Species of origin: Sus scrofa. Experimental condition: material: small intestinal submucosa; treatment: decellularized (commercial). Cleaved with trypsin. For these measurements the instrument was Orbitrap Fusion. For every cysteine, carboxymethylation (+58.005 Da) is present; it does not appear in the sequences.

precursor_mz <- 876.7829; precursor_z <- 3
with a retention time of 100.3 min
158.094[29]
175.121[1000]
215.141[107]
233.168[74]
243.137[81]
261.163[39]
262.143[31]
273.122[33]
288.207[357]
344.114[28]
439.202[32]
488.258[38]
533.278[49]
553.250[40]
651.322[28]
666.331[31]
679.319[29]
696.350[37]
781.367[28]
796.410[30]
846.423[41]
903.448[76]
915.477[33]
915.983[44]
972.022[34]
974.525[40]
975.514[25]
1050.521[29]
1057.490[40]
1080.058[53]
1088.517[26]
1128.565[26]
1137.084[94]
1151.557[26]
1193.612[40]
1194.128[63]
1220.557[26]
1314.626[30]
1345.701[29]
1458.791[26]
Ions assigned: 262.143 [y2] | 846.423 [y7] | 974.525 [y8] | 1345.701 [y11] | 1458.791 [y12] | 915.477 [y15^2] | 972.022 [y16^2] | 1080.058 [y18^2] | 1137.084 [y19^2] | 243.137 [b2] | 1128.565 [y19-NH3^2] | 215.141 [a2] | 915.983 [y15^2 isotope]
ID: ELINSELSHFLEEIKEQEVVDK (0.90)
Molecular formula: C116H186N28O41
Error: -2.3 ppm
Bonds covered: 10 of 21